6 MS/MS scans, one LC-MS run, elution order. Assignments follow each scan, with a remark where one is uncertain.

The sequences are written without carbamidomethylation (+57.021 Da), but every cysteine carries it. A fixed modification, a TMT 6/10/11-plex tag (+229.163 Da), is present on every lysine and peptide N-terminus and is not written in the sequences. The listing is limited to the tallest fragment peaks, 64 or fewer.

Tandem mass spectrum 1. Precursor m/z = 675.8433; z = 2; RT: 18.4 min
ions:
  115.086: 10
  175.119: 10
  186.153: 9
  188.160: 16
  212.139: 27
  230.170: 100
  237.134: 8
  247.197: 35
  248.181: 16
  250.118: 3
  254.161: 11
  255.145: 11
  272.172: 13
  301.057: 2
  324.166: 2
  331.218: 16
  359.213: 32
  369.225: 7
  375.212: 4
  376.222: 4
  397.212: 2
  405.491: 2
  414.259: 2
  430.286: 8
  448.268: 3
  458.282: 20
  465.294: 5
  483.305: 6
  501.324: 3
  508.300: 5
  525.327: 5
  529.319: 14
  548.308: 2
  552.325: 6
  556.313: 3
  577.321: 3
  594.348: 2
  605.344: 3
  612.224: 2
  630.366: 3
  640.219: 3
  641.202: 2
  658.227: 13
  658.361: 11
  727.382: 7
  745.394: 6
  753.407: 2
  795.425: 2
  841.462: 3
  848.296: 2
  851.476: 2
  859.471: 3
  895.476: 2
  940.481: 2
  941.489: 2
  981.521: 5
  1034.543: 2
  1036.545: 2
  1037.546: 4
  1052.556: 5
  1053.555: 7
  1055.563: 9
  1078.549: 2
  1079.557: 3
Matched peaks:
m/z 175.119: y1
m/z 230.170: cleaved tag
m/z 254.161: y2-H2O
m/z 255.145: y2-NH3
m/z 272.172: y2
m/z 331.218: a1
m/z 359.213: b1
m/z 430.286: a2
m/z 458.282: b2
m/z 501.324: a3
m/z 508.300: y4-NH3
m/z 525.327: y4
m/z 529.319: b3
m/z 594.348: y5-H3PO4
m/z 630.366: a4
m/z 658.361: b4
m/z 727.382: b5-H3PO4
Match: EVAES(ph)PRPR as its M+1 isotope
Chance of being right: 0.99

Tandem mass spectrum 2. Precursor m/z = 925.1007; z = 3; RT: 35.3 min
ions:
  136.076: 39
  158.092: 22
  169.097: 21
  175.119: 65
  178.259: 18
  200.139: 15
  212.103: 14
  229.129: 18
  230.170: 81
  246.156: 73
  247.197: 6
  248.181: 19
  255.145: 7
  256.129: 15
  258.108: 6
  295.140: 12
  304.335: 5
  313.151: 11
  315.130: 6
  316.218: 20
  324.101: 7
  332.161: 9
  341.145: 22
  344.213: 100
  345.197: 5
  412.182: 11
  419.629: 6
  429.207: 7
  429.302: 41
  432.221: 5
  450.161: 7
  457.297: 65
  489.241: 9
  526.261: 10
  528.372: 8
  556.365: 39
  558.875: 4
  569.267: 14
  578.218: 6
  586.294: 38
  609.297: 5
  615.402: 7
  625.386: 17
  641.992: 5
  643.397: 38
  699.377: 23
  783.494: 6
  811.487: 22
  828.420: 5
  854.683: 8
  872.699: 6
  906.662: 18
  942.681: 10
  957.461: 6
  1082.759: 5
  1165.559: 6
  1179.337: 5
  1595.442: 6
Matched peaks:
m/z 136.076: imm. Y
m/z 158.092: y1-NH3
m/z 169.097: PA internal
m/z 175.119: y1
m/z 212.103: PGG internal
m/z 229.129: y2-NH3
m/z 230.170: cleaved tag
m/z 246.156: y2
m/z 256.129: SPA internal
m/z 258.108: QE internal
m/z 315.130: GGEA internal
m/z 316.218: a1
m/z 324.101: YC internal
m/z 332.161: PAY internal
m/z 341.145: PGGE internal
m/z 344.213: b1
m/z 412.182: PGGEA internal
m/z 429.302: a2
m/z 432.221: y4
m/z 457.297: b2
m/z 489.241: y5
m/z 528.372: a3
m/z 556.365: b3
m/z 569.267: y6-NH3
m/z 586.294: y6
m/z 615.402: a4
m/z 625.386: b4-H2O
m/z 643.397: b4
m/z 699.377: y7
m/z 783.494: a6
m/z 811.487: b6
m/z 828.420: y8
m/z 957.461: y9
Match: NLVSPAYCTQES(ph)REEIPGGEAR as its M+1 isotope
Chance of being right: 0.45
Lower-ranked matches: NLVSPAYCT(ph)QESREEIPGGEAR as its M+1 isotope - 0.25; NLVSPAY(ph)CTQESREEIPGGEAR as its M+1 isotope - 0.25
These differ only in where the modification sits.

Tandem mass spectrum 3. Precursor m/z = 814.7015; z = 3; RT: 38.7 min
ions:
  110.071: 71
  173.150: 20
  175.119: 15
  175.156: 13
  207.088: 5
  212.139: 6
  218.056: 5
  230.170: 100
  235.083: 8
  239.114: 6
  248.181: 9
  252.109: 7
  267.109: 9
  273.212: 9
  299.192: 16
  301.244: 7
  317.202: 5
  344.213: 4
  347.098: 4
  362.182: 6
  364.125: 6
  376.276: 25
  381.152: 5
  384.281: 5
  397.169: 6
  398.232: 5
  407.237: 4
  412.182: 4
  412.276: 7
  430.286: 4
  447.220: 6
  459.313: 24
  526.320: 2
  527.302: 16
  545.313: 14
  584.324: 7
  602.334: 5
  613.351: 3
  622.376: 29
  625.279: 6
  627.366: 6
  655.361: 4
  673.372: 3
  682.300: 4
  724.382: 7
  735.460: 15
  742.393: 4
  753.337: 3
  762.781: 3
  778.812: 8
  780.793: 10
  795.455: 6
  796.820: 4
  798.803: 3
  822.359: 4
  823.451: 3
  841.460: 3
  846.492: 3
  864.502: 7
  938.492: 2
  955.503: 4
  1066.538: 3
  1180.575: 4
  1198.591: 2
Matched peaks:
m/z 110.071: imm. H
m/z 230.170: cleaved tag
m/z 376.276: y1
m/z 381.152: ENH internal
m/z 397.169: b1
m/z 412.276: b2-H3PO4
m/z 459.313: y2-CH4SO
m/z 527.302: b3-H3PO4
m/z 584.324: b4-H3PO4
m/z 625.279: b3
m/z 655.361: b5-H3PO4
m/z 682.300: b4
m/z 742.393: b6-H3PO4
m/z 753.337: b5
m/z 822.359: b6-H2O
m/z 841.460: b7-H3PO4
m/z 955.503: b8-H3PO4
m/z 1198.591: b10-H3PO4
Match: S(ph)LDGASVNENHEIY(ph)M(ox)K as its M+1 isotope
Chance of being right: 0.90

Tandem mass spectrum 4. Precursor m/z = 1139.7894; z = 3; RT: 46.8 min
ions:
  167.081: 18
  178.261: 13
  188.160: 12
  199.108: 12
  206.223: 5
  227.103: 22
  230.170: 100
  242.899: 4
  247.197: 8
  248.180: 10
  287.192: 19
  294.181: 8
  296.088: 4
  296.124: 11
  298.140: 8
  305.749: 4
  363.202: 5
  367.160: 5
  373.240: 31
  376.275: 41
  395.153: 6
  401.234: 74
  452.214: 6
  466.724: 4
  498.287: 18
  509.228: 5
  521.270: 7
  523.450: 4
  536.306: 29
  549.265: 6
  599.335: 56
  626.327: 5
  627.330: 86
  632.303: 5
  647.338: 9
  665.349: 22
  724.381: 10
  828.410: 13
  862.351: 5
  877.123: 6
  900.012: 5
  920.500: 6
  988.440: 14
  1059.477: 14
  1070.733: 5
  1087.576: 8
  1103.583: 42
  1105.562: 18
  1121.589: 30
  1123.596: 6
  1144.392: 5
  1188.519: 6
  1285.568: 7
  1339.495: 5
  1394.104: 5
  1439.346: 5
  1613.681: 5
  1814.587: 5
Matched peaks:
m/z 199.108: PE-CO internal
m/z 227.103: PE internal
m/z 230.170: cleaved tag
m/z 287.192: b1
m/z 294.181: PPV internal
m/z 298.140: PEA internal
m/z 373.240: a2
m/z 376.275: y1
m/z 401.234: b2
m/z 498.287: b3
m/z 536.306: y2
m/z 599.335: a4
m/z 627.330: b4
m/z 647.338: y3-H2O
m/z 665.349: y3
m/z 724.381: b5
m/z 828.410: y4
m/z 920.500: b7
m/z 988.440: y5
m/z 1059.477: y6
m/z 1188.519: y7
m/z 1285.568: y8
Match: GNPEPPVS(ph)GEM(ox)DDN(deam)S(ph)LSPEACYECK
Chance of being right: 0.40
Lower-ranked matches: GNPEPPVS(ph)GEM(ox)DDNSLS(ph)PEACYECK as its M+1 isotope - 0.35; GNPEPPVS(ph)GEM(ox)DDNS(ph)LSPEACYECK as its M+1 isotope - 0.05; GNPEPPVSGEM(ox)DDNS(ph)LS(ph)PEACYECK as its M+1 isotope - 0.05

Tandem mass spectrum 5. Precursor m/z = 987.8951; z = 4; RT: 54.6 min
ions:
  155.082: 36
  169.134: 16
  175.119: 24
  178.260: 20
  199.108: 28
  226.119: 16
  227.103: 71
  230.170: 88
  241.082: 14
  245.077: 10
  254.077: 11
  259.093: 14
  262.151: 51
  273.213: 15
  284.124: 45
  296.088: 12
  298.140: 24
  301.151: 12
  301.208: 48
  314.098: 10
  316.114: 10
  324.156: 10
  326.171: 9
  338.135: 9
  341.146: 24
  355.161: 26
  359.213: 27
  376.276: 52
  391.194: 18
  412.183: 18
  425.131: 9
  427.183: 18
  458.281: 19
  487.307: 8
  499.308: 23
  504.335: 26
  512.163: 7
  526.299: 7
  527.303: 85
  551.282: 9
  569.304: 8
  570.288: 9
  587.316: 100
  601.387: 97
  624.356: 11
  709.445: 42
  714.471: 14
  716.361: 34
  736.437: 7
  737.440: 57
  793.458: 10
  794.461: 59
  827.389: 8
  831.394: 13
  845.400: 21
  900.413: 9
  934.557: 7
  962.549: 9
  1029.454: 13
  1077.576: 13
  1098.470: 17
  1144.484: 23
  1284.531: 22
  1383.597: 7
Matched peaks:
m/z 230.170: cleaved tag
m/z 316.114: GEE internal
m/z 359.213: b1
m/z 376.276: y1
m/z 458.281: b2
m/z 487.307: y2-NH3
m/z 504.335: y2
m/z 601.387: y3
m/z 714.471: y4
m/z 716.361: b4
m/z 831.394: b5
m/z 900.413: b6-H3PO4
m/z 1029.454: b7-H3PO4
m/z 1144.484: b8-H3PO4
Match: EVEEDS(ph)EDEEM(ox)S(ph)EDEEDDSSGEEVVIPQK as its M+1 isotope
Chance of being right: 0.30
Lower-ranked matches: EVEEDS(ph)EDEEM(ox)SEDEEDDS(ph)SGEEVVIPQK as its M+1 isotope - 0.25; EVEEDS(ph)EDEEM(ox)SEDEEDDSS(ph)GEEVVIPQK as its M+1 isotope - 0.25
These differ only in where the modification sits.

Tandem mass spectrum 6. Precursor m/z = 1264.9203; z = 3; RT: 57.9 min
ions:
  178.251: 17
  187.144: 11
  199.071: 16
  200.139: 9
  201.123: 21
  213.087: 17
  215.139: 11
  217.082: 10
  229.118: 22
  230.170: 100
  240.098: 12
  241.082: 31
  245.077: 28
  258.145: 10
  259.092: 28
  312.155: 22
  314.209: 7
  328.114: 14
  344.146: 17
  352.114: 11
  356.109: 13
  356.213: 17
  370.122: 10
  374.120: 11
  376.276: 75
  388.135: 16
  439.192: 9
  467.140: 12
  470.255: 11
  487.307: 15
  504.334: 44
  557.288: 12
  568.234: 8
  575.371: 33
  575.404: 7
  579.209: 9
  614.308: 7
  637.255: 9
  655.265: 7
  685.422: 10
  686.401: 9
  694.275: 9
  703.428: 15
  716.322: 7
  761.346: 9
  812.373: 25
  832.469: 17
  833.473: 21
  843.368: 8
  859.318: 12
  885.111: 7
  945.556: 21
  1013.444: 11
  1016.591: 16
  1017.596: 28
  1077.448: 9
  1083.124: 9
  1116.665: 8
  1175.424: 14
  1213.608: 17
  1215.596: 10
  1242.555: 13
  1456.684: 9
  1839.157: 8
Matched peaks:
m/z 230.170: cleaved tag
m/z 258.145: SVA internal
m/z 314.209: TIV internal
m/z 344.146: VED internal
m/z 356.109: EDE-H2O internal
m/z 356.213: b2-H3PO4
m/z 370.122: EEE-H2O internal
m/z 374.120: EDE internal
m/z 376.276: y1
m/z 388.135: EEE internal
m/z 470.255: b3-H3PO4
m/z 487.307: y2-NH3
m/z 504.334: y2
m/z 557.288: b4-H3PO4
m/z 568.234: b3
m/z 575.371: y3
m/z 614.308: b5-H3PO4
m/z 637.255: b4-H2O
m/z 655.265: b4
m/z 685.422: y4-H2O
m/z 686.401: y4-NH3
m/z 694.275: b5-H2O
m/z 703.428: y4
m/z 761.346: b6-H3PO4
m/z 832.469: y5
m/z 833.473: y5 isotope
m/z 859.318: b6
m/z 945.556: y6
m/z 1016.591: y7
m/z 1017.596: y7 isotope
m/z 1077.448: b9-H3PO4
m/z 1175.424: b9
Match: GS(ph)NSGM(ox)DSNIDLTIVEDEEEESVALEQAQK as its M+1 isotope
Chance of being right: 0.90

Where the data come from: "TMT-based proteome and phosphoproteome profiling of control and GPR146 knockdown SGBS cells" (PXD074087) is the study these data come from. The analysed material came from Homo sapiens. The study asks how the orphan receptor GPR146 shapes protein abundance and phosphorylation signalling in human SGBS preadipocytes. Control and GPR146 knockdown cells (three replicates each) were multiplexed with TMT6plex and analysed as total proteome input and as TiO2-enriched phosphopeptides, each fractionated by high-pH reversed phase. Recorded for this sample: strain: SGBS; material: preadipocyte cells; extract: TiO2-enriched phosphopeptides; multiplexed conditions: control and GPR146 knockdown, 3 replicates each. Enzymatic digestion was performed using trypsin. Instrument used: Orbitrap Fusion Lumos. Fragmentation used: HCD.